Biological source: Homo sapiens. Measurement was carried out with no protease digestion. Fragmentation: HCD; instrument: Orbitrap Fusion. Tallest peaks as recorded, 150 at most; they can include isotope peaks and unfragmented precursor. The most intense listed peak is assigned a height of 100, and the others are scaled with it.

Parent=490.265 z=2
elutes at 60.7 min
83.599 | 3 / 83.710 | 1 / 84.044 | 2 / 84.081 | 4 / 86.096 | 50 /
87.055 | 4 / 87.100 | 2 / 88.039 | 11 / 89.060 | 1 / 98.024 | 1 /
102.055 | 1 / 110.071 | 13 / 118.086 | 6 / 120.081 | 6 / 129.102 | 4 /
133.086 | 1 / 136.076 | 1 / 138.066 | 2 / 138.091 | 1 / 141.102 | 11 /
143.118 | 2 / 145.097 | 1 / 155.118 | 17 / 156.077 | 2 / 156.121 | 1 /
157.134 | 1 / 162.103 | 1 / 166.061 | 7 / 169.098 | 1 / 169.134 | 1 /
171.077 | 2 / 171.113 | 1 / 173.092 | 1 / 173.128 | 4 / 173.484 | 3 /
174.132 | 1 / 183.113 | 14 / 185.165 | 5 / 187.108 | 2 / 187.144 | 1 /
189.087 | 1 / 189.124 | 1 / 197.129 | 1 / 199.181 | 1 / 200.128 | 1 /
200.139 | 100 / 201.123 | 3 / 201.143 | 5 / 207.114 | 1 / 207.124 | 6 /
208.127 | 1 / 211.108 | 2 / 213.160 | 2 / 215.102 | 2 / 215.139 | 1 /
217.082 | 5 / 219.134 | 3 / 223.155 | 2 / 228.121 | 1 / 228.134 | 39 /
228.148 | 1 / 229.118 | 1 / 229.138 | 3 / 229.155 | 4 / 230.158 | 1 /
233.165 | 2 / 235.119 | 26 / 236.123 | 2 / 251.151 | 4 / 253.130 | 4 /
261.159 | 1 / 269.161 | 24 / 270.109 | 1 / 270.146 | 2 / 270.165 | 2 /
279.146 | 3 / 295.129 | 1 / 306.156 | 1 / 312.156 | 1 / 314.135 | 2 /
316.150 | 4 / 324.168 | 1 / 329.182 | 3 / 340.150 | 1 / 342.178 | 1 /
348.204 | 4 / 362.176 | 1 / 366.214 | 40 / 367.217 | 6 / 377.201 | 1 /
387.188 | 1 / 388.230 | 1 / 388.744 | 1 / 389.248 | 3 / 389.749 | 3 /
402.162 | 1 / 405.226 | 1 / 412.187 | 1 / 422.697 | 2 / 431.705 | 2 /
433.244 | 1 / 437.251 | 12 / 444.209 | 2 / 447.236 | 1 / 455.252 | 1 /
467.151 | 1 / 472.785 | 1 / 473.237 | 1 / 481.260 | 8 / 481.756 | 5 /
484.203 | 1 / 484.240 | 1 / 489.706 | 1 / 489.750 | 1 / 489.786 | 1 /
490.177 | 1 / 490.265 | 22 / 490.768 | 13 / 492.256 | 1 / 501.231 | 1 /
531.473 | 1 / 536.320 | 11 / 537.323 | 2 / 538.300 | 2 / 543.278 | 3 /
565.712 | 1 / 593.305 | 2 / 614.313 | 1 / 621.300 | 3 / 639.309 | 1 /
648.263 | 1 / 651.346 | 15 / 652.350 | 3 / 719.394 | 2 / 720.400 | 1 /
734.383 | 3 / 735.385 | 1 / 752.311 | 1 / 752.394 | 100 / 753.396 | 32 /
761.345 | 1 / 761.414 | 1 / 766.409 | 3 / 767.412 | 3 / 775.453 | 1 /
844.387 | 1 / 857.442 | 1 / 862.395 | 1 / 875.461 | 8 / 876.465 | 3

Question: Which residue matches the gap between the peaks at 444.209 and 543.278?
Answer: The spacing of 99.069 matches valine (V), whose residue mass is 99.068.

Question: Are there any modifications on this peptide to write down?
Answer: No modification to report.

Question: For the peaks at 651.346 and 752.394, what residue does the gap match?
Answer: The interval measures 101.048 and matches threonine (T), residue mass 101.048.

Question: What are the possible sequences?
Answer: NITDVAPHL [99%]

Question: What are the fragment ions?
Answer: 86.10 L/I immonium | 87.06 a1 | 87.10 L/I immonium iso1 | 88.04 D immonium | 110.07 H immonium | 141.10 int(AP-CO) | 143.12 int(VA-CO) | 169.10 int(AP) | 171.11 int(VA) | 187.11 int(DV-CO) | 187.14 int(IT-CO) | 189.09 int(TD-CO) | 197.13 int(IT-H2O) | 200.14 a2 | 201.14 a2 iso1 | 207.12 int(PH-CO) | 208.13 int(PH-CO) iso1 | 211.11 b2-NH3 | 215.10 int(DV) | 215.14 int(IT) | 217.08 int(TD) | 228.13 b2 | 229.14 b2 iso1 | 235.12 int(PH) | 236.12 int(PH) iso1 | 251.15 y2-H2O | 269.16 y2 | 270.17 y2 iso1 | 306.16 int(APH) | 312.16 b3-NH3 | 316.15 int(TDV) | 329.18 b3 | 348.20 y3-H2O | 366.21 y3 | 367.22 y3 iso1 | 387.19 int(TDVA) | 405.23 int(VAPH) | 433.24 y8^2 | 437.25 y4 | 444.21 b4 | 481.26 precursor-H2O^2 | 490.27 precursor^2 | 490.77 precursor^2 iso1 | 536.32 y5 | 537.32 y5 iso1 | 543.28 b5 | 614.31 b6 | 651.35 y6 | 652.35 y6 iso1 | 734.38 y7-H2O | 735.39 y7-H2O iso1 | 752.39 y7 | 753.40 y7 iso1

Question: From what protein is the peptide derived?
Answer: Volume-regulated anion channel subunit LRRC8D (LRRC8D, Q7L1W4), residues 605 to 613.

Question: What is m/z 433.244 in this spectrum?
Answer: m/z 433.244 = y8^2; the last 8 residues (ITDVAPHL), charge 2+.